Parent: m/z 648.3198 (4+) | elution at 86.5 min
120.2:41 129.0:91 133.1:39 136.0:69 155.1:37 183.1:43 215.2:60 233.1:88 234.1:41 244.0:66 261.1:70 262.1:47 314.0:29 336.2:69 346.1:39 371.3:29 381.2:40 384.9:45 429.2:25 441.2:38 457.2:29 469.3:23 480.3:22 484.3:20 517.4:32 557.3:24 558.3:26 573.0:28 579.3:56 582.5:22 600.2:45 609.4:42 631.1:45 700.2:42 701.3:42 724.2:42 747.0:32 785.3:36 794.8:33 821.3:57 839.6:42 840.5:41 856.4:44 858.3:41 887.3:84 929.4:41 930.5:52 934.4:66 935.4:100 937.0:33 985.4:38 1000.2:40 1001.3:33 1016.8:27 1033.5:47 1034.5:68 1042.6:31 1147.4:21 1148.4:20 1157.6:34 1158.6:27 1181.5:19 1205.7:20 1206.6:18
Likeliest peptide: KIEIEDGAELTDEFLYDEVHPK 0.99
Mods: none; Formula: C116H176N26O41; Calculated monoisotopic mass: 2589.2486 Da; Error: +0.6 ppm; Matched intensity: 33%; Backbone bonds with an ion: 15 of 21; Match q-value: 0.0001; Stretches of unproven order: K1-E3, E5-G7, D12-E13, P21-K22
Fragment ions:
m/z 244.0: y2
m/z 381.2: y3
m/z 480.3: y4
m/z 609.4: y5
m/z 724.2: y6
m/z 887.3: y7
m/z 1000.2: y8
m/z 1147.4: y9
m/z 747.0: y12++
m/z 371.3: b3
m/z 484.3: b4
m/z 785.3: b7
m/z 856.4: b8
m/z 429.2: b8++
m/z 985.4: b9
m/z 600.2: b11++
m/z 934.4: b16++
m/z 129.0: y1-H2O
m/z 573.0: y14-H2O+++
m/z 1181.5: b11-H2O
m/z 136.0: imm(Y)

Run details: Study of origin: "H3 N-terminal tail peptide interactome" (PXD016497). Sample: Xenopus laevis. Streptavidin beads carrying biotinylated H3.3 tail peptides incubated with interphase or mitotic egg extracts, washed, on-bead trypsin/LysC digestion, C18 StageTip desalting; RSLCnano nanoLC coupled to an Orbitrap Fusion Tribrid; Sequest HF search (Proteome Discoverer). Recorded for this sample: material: egg extract; extract: biotinylated H3.3 N-terminal tail peptide pull-down, streptavidin beads. Enzymatic digestion was performed using trypsin. Acquired with HCD fragmentation. Fragment masses are of low resolution, good to about 0.5 m/z.